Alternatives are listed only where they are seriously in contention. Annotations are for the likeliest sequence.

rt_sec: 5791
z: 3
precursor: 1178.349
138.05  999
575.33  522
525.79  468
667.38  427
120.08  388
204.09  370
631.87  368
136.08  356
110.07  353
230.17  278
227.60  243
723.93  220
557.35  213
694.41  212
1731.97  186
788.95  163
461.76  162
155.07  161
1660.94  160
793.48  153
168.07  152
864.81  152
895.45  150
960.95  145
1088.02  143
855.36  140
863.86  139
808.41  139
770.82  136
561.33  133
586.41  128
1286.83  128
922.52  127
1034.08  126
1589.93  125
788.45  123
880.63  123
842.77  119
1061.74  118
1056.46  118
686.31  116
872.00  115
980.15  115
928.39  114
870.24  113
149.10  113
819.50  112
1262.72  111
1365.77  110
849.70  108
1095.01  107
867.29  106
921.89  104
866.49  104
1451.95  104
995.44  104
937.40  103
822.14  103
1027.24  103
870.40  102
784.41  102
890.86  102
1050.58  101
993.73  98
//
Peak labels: 586.41 = y3, 1660.94 = y12, 1731.97 = y13, 866.49 = y13++, 557.35 = b3, 694.41 = b4, 793.48 = b5, 922.52 = b6, 461.76 = b6++, 1050.58 = b7, 525.79 = b7++, 575.33 = b8++, 1262.72 = b9, 631.87 = b9++, 667.38 = b10++, 723.93 = b11++, 788.45 = b12++, 110.07 = imm H, 120.08 = imm F, 230.17 = intact tag, 788.95 = b12++ isotope
Leading candidate: [+229.1629]-VVEHVEQVLAIELLAAC[+57.0215]QGIEFLRPLK[+229.1629] (confidence 99%)
Molecular formula: C156[13C]8H272N38[15N]2O43S
Share of listed intensity explained: 43%
Protein: Histidine ammonia-lyase (Hal, P35492)
Protein positions: 545-571
Order not fixed by the main ion series: V1-E3, A16-R24, P25-K27

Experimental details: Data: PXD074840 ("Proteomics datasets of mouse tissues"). The analysed material came from Mus musculus. Sample details: strain: C57BL/6N; sex: male and female mixed in TMT set. The proteins underwent trypsin digestion. Run on Orbitrap Exploris 240, fragmented with HCD.